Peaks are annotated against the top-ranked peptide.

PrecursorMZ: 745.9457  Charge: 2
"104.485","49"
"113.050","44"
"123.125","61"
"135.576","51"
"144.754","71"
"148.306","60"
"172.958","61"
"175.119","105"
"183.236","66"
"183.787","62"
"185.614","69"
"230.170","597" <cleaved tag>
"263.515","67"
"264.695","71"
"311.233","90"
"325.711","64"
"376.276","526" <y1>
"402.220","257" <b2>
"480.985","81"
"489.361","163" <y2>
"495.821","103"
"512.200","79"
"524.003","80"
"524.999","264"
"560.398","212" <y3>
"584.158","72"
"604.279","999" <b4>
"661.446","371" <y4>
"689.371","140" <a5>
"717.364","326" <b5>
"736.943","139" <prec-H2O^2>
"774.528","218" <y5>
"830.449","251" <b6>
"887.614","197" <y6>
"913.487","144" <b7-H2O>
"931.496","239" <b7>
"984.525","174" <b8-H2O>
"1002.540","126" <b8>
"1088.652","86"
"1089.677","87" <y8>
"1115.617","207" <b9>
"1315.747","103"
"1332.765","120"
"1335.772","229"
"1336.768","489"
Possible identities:
- (tmt)-GDSDILTALK(tmt), 99%
PTMs: a TMT 6/10/11-plex tag on the N-terminus and a TMT 6/10/11-plex tag on K10 | Calculated mass: 1489.8758 Da | Error: +0.7 ppm | Explained intensity: 67% | Cleavages seen: 7 of 9 | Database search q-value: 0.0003 | Observed mass: 1489.877 Da

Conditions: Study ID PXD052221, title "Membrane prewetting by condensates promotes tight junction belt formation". The sample is from Canis lupus familiaris. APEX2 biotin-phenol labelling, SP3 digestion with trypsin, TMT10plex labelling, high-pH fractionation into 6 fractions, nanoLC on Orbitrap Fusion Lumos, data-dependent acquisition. Proteolysis was carried out with trypsin. The experiment used Orbitrap Fusion Lumos as its mass spectrometer.